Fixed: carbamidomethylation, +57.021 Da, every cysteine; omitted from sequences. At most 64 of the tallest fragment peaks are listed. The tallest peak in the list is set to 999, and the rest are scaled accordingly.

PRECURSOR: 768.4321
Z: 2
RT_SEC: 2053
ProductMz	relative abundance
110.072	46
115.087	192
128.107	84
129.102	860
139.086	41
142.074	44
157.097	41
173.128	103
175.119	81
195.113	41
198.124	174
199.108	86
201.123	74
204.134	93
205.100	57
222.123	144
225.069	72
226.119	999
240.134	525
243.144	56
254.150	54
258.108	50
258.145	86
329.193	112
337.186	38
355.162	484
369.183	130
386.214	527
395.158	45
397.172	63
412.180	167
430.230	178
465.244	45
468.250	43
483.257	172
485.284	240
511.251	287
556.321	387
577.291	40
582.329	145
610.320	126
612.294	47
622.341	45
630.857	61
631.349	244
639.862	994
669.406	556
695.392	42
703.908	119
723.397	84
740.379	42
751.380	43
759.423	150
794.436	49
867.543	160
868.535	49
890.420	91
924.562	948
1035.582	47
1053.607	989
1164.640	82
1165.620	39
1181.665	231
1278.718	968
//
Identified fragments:
int GV-CO: 129.10
int GV: 157.10
y1: 175.12
int PQ-CO: 198.12
int PQ: 226.12
b2-H2O: 240.13
int VGP: 254.15
int QE: 258.11
b2: 258.15
y3: 329.19
b3-H2O: 337.19
int PQE: 355.16
y4: 386.21
int PQEG: 412.18
b4-H2O: 465.24
b4: 483.26
y5: 485.28
int PQEGV: 511.25
y6: 556.32
y12-H2O 2+: 582.33
int PQEGVV: 610.32
b5: 612.29
y13-H2O 2+: 630.86
y13-NH3 2+: 631.35
y13 2+: 639.86
y7: 669.41
y14-NH3 2+: 695.39
y14 2+: 703.91
precursor-H2O 2+: 759.42
y9: 867.54
y10: 924.56
y11: 1053.61
y12-NH3: 1164.64
y12: 1181.67
y13: 1278.72
Plausible peptides: {"EKPQEGVVLAVGPGR": "confident"}
Modified residues: none
Elemental formula: C67H114N20O21
Monoisotopic mass: 1534.8467 Da
Precursor mass error: +1.9 ppm
Intensity explained: 84%
Bonds covered: 12 of 14
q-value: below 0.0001
Protein match: Co-chaperonin GroES (groES, A0ABY6IA13)

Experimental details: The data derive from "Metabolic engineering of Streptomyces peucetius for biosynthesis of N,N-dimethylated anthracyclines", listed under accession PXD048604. Species: Streptomyces peucetius subsp. caesius. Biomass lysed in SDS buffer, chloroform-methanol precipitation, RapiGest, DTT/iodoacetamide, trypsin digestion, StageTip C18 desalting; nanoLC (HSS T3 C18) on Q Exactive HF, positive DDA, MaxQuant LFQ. Protease used: trypsin. Measured on Q Exactive HF (HCD).